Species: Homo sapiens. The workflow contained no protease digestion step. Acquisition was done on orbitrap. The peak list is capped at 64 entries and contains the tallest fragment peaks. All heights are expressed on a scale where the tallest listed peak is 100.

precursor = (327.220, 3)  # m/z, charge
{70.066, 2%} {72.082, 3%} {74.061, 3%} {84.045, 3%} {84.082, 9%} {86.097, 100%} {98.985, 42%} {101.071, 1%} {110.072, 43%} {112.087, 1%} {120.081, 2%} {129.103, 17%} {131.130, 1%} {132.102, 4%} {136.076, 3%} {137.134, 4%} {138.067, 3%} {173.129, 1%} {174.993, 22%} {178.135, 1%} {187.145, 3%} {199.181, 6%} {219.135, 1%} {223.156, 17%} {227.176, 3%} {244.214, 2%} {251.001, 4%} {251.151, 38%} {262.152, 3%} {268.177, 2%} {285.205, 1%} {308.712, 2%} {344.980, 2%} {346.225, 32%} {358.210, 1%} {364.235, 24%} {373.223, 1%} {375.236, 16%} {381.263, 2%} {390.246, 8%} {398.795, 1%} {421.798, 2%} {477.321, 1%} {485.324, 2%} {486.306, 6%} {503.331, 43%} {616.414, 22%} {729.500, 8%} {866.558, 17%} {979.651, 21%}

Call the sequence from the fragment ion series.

The neutral mass calculated from the precursor m/z 327.220 and charge 3+ is 978.638 Da.

y ladder, starting at 19.018 for water plus a proton, read from the C-terminus:
y1 132.102: +113.084 = L/I
y2 219.135: +87.033 = S
y3 375.236: +156.101 = R
y4 503.331: +128.095 = K
y5 616.414: +113.083 = L/I
y6 729.500: +113.086 = L/I
Whole peptide (MH+) minus the last y ion: 250.15 = a mass that would fit H + L/I

The b-ion series, read from the N-terminus, with a start of 1.007 (one proton):
b2 251.151: +250.144 = a mass that would fit H + L/I
b3 364.235: +113.084 = L/I
b4 477.321: +113.086 = L/I

The steps fix <gap 250.144>LLKRSL, where a mass stands for residues that they leave open. Read L as L or I.

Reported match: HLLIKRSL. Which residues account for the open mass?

Gap 250.144 -> HL (250.143)
Peptide mass: 978.634 Da (calculated).

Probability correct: 0.99
Peak labels: K-NH3 immonium (84.082); L/I immonium (86.097); H immonium (110.072); R-NH3 immonium (112.087); y1+ (132.102); int LL-CO (199.181); y2+ (219.135); a2+ (223.156); int LL (227.176); b2+ (251.151); int KR (285.205); y5++ (308.712); b3-H2O+ (346.225); y3-NH3+ (358.210); b3+ (364.235); y3+ (375.236); b6++ (381.263); y7++ (421.798); b4+ (477.321); y4-H2O+ (485.324); y4-NH3+ (486.306); y4+ (503.331); y5+ (616.414); y6+ (729.500); prec+ (979.651)